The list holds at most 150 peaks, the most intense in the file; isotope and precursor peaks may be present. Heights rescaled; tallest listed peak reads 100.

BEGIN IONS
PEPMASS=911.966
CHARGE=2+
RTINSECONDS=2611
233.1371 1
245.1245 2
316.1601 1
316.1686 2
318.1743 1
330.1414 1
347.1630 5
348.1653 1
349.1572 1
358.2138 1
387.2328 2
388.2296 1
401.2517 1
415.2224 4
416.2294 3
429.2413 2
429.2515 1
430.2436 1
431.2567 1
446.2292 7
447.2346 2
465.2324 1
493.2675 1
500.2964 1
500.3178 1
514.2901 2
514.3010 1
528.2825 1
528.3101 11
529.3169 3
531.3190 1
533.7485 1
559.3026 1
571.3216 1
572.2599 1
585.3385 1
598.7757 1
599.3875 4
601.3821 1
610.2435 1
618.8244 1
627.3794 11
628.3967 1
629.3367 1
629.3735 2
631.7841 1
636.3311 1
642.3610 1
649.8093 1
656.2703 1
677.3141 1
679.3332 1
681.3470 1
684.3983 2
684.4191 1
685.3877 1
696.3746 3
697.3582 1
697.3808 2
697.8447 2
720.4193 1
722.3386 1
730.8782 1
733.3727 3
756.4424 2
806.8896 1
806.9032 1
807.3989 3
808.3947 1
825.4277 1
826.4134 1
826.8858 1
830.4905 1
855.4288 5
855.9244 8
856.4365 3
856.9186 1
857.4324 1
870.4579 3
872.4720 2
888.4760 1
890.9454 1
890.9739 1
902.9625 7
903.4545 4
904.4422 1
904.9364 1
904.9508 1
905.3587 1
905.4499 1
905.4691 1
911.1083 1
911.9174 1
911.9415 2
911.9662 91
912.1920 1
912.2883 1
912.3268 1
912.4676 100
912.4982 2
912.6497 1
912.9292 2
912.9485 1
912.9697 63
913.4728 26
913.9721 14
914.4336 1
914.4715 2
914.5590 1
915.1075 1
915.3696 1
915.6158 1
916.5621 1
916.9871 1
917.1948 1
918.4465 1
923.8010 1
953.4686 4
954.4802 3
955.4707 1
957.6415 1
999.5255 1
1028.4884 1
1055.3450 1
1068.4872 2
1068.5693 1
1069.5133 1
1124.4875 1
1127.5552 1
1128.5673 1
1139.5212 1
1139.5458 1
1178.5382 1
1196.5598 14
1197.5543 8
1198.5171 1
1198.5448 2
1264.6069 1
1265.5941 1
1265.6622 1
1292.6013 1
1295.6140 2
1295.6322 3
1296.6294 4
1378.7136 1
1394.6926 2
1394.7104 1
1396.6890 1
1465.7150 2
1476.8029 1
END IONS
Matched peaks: int(PF) 245.12 | int(PFA) 316.16 | y(3)-NH3 330.14 | y(3) 347.16 | y(3) iso1 348.17 | b(3) 358.21 | a(4) 401.25 | b(4) 429.25 | y(4) 446.23 | y(4) iso1 447.23 | a(5) 500.32 | b(5) 528.31 | b(5) iso1 529.32 | y(5) 559.30 | int(PFAVVG) 571.32 | y(11)^2 598.78 | a(6) 599.39 | b(6) 627.38 | y(6)-NH3 679.33 | b(7) 684.40 | y(6) 696.37 | y(6) iso1 697.38 | y(13)^2 697.84 | y(14)^2 733.37 | y(15)^2 806.90 | y(7)-H2O 807.40 | y(7) 825.43 | y(16)^2 855.43 | y(16)^2 iso1 855.92 | b(9) 870.46 | precursor-H2O^2 902.96 | precursor^2 911.97 | y(8) 953.47 | y(8) iso1 954.48 | y(9) 1068.49 | b(11) 1127.56 | b(11) iso1 1128.57 | y(10) 1139.55 | y(11)-H2O 1178.54 | y(11) 1196.56 | y(11) iso1 1197.55 | b(12) 1264.61 | y(12) 1295.63 | y(12) iso1 1296.63 | y(13) 1394.69 | y(14) 1465.72
ID: IPFAVVGADQEHLVN[+0.9840]GR
Confidence in the match: moderate
Neutral mass: 1821.917 Da

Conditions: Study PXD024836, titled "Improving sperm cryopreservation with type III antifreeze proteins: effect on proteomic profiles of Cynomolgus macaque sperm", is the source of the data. Conditions of this sample: organism: Macaca fascicularis; material: sperm. Digest: trypsin. These spectra were measured on timsTOF Pro.